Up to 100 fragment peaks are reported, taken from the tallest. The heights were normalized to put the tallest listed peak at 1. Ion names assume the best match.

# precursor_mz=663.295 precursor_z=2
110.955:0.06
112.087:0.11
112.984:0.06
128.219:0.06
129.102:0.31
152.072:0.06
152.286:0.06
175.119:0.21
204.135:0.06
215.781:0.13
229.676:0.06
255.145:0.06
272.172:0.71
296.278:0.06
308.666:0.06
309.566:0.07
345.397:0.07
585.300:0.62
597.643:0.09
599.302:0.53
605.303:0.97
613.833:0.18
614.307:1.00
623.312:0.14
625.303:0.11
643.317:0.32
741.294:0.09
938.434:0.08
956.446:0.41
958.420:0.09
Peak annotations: no assignments
Ranking: unknown

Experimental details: organism=Homo sapiens. Sample conditions: material: cultured cells (cell line). Tandem mass spectra were obtained on Q Exactive HF.